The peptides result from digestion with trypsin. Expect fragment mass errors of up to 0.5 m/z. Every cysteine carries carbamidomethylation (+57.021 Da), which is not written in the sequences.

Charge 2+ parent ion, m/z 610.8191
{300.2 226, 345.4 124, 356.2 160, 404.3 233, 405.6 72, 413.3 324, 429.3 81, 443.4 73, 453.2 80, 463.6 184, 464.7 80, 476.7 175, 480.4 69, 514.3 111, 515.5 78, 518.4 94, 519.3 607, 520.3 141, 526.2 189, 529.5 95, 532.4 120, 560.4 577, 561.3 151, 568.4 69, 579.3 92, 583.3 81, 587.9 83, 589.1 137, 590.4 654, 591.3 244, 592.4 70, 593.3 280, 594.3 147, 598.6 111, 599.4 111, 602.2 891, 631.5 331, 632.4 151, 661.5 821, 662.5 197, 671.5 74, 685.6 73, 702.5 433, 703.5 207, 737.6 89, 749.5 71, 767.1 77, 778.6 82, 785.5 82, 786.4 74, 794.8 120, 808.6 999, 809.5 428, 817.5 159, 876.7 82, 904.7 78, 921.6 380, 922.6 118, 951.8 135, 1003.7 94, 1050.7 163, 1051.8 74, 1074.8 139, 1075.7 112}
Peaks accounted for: y7 (808.6), p-H2O^2 (602.2), y6 (661.5), y5 (590.4), y4 (519.3), b5 (560.4), b7 (702.5), y7 13C (809.5), y8 (921.6), b6 (631.5), b4 (413.3), y5 13C (591.3), y3 (404.3), b3 (300.2), b7 13C (703.5), y6 13C (662.5), y9 (1050.7), b8 (817.5), b6 13C (632.4), b5 13C (561.3), y4 13C (520.3), a5 (532.4), y8 13C (922.6), b9 (1003.7), y9 13C (1051.8)
First choice: GLELFAADWAK
ID confidence: 99%
Modified residues: none; Theoretical neutral mass: 1219.6237 Da; Mass error: -0.1 ppm; Share of listed intensity explained: 68%; Cleavages seen: 8 of 10; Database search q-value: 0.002; Order not fixed by the main ion series: G1-L2, A10-K11